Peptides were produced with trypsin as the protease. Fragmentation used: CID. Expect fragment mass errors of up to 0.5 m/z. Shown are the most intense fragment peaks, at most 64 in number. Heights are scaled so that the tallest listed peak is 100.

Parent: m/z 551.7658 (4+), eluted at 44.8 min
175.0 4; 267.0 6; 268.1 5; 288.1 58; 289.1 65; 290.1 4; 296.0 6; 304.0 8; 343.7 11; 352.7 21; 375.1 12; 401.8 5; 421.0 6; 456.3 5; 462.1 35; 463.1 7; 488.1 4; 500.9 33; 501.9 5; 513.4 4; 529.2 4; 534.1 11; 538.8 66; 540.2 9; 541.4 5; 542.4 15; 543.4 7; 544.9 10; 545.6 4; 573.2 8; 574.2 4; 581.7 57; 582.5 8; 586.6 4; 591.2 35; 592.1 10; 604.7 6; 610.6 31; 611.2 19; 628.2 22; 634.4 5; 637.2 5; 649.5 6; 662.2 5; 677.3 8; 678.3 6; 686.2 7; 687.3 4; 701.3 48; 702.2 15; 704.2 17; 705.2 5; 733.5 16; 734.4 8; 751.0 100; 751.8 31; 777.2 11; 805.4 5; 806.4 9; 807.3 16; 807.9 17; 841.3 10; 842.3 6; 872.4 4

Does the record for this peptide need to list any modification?
No, none.

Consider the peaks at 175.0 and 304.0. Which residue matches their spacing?
The residue matching the gap of 129.0 is glutamate (E), residue mass 129.0.

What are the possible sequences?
{"THIEQRPDCSSFVIESAER": "high, 99%"}

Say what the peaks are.
175.0 [y_1]; 304.0 [y_2]; 375.1 [y_3]; 462.1 [y_4]; 591.2 [y_5]; 704.2 [y_6]; 352.7 [y_6(2+)]; 701.3 [b_12(2+)]; 751.0 [b_13(2+)]; 500.9 [b_13(3+)]; 807.3 [b_14(2+)]; 538.8 [b_14(3+)]; 581.7 [b_15(3+)]; 610.6 [b_16(3+)]; 573.2 [y_5-H2O]; 686.2 [y_6-H2O]; 592.1 [y_5+i]; 705.2 [y_6+i]

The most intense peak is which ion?
The annotation at m/z 751.0 is b_13(2+), which stands for the first 13 residues (THIEQRPDCSSFV), charge 2+.